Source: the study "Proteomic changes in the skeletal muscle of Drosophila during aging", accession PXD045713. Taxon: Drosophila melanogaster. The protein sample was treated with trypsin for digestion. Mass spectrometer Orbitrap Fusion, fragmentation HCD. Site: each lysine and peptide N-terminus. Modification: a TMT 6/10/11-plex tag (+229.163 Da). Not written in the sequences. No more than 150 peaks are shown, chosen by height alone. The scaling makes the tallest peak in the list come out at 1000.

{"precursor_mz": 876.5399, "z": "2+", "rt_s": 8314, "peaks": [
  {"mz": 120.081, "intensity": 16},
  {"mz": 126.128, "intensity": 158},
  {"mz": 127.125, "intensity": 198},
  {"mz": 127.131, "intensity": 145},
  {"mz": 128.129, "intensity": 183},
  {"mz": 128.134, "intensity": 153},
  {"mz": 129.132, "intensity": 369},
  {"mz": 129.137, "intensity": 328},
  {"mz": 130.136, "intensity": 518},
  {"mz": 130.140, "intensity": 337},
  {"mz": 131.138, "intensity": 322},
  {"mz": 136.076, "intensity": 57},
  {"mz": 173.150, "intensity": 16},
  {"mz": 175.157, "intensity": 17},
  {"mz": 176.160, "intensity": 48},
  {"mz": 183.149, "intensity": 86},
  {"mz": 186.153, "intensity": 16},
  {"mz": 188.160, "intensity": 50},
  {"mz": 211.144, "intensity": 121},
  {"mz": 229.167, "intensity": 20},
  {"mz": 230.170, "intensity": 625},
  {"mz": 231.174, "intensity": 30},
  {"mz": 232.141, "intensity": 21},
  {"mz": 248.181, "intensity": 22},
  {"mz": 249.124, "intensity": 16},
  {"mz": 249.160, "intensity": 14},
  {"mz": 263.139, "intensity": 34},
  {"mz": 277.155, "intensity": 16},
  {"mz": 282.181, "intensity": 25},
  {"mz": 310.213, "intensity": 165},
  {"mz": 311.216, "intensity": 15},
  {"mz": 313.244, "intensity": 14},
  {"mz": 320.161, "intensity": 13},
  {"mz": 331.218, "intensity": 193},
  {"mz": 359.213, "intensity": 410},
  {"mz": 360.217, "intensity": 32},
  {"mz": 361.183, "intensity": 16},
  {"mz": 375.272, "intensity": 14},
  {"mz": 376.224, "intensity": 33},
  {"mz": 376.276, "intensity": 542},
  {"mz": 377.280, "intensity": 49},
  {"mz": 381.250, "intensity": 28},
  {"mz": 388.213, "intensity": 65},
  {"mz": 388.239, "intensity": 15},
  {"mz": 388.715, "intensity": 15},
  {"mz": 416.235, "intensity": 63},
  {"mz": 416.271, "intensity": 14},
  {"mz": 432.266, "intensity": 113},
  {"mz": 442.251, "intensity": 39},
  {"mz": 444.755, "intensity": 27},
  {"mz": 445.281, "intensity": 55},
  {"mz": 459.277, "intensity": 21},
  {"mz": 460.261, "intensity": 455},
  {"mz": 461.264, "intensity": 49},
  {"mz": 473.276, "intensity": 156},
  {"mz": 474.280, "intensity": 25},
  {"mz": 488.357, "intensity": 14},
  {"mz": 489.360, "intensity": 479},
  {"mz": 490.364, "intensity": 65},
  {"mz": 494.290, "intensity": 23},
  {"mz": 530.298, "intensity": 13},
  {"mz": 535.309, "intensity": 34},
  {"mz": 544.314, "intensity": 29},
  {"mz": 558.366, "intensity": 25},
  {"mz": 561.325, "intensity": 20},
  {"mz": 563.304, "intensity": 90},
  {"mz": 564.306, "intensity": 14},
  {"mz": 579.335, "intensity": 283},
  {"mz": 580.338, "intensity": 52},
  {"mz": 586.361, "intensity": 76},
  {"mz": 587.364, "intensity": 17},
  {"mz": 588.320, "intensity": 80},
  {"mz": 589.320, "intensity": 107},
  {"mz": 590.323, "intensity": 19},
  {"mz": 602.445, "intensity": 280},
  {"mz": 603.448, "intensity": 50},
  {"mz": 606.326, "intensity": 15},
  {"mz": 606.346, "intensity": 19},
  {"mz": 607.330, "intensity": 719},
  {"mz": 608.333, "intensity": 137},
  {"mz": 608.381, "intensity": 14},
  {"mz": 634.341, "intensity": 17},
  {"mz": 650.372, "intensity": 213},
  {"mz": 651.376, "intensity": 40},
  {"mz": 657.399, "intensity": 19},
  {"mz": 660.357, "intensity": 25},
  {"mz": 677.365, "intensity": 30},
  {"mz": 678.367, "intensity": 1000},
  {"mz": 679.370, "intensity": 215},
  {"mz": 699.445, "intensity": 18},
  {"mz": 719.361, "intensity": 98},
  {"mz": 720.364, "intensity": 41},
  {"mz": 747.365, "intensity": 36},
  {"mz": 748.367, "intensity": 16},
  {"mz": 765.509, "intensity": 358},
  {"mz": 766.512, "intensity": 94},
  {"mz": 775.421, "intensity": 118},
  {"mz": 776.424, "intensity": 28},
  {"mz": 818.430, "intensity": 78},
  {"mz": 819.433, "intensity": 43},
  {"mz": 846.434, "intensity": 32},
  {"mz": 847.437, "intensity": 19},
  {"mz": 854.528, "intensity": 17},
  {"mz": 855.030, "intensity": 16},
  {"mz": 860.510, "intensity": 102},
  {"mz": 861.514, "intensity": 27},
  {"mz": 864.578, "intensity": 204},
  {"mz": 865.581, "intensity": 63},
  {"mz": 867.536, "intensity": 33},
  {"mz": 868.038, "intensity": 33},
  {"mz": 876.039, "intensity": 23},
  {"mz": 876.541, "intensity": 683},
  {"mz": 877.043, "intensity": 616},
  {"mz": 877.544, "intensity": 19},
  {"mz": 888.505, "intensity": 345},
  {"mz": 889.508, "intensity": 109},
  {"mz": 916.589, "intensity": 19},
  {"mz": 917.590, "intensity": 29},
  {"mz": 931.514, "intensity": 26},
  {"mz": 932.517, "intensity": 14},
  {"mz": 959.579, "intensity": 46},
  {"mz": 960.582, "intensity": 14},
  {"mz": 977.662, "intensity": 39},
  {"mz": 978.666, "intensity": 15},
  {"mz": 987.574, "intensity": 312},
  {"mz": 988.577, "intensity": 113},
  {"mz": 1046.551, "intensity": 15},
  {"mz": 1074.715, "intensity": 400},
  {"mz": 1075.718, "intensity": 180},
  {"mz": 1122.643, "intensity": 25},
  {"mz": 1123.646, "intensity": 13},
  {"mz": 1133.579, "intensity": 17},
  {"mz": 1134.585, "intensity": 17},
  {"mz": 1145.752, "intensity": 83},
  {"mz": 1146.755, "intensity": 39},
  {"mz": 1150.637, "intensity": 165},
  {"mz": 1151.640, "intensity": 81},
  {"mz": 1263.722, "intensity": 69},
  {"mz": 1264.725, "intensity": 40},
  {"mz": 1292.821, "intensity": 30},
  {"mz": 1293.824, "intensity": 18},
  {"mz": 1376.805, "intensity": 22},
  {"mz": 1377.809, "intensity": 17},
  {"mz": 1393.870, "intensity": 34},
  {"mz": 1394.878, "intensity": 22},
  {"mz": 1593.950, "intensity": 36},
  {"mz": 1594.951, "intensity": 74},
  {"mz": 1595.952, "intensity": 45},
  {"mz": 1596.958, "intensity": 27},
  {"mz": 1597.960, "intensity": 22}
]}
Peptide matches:
* ETFAPIVYILK (firm, 99%)
Modifications: only the fixed ones | Theoretical neutral mass: 1751.0639 Da | Protein: aldehyde dehydrogenase (NAD(+)) (Aldh7A1, Q8SXQ1) | Residues: 426-436 | Species: Drosophila melanogaster | Precursor neutral mass: 1751.065 Da
Ions assigned:
y1 376.276
y2 489.360
y3 602.445
y4 765.509
y5 864.578
y6 977.662
y7 1074.715
y8 1145.752
y9 1292.821
y10 1393.870
b1 359.213
b2 460.261
b3 607.330
b4 678.367
b5 775.421
b6 888.505
b7 987.574
b8 1150.637
b9 1263.722
b10 1376.805
b2-H2O 442.251
b3-H2O 589.320
b4-H2O 660.357
a1 331.218
a2 432.266
a3 579.335
a4 650.372
a6 860.510
a7 959.579
a8 1122.643
precursor-H2O^2 867.536
precursor^2 876.541
int. PI-CO 183.149
int. PI 211.144
int. TF 249.124
int. YI-CO 249.160
int. VY 263.139
int. YI 277.155
int. API 282.181
int. PIV 310.213
int. TFA 320.161
int. IVY 376.224
int. APIV 381.250
int. PIVY 473.276
int. PIVYI 586.361
int. PIVYIL 699.445
F immonium 120.081
Y immonium 136.076
tag ion 230.170
reporter ion 126.128
reporter ion 127.125
reporter ion 127.131
reporter ion 128.129
reporter ion 128.134
reporter ion 129.132
reporter ion 129.137
reporter ion 130.136
reporter ion 130.140
reporter ion 131.138
tag ion iso1 231.174
int. PIV iso1 311.216
b1 iso1 360.217
y1 iso1 377.280
b2 iso1 461.264
int. PIVY iso1 474.280
y2 iso1 490.364
a3 iso1 580.338
int. PIVYI iso1 587.364
b3-H2O iso1 590.323
y3 iso1 603.448
b3 iso1 608.333
a4 iso1 651.376
b4 iso1 679.370
y4 iso1 766.512
b5 iso1 776.424
a6 iso1 861.514
y5 iso1 865.581
precursor-H2O^2 iso1 868.038
precursor^2 iso1 877.043
precursor^2 iso2 877.544
b6 iso1 889.508
a7 iso1 960.582
y6 iso1 978.666
b7 iso1 988.577
y7 iso1 1075.718
a8 iso1 1123.646
y8 iso1 1146.755
b8 iso1 1151.640
b9 iso1 1264.725
y9 iso1 1293.824
b10 iso1 1377.809
y10 iso1 1394.878
Probable co-eluting peptide: SAAEMVLADDNFSSIVSAVEEGR, charge 3, m/z 876.10; its peaks: y2 232.141, y3 361.183, b2 388.239, b3 459.277, b4 588.320, b5 719.361, y7 747.365, b6 818.430, y8 846.434, b7 931.514, y10 1046.551, y11 1133.579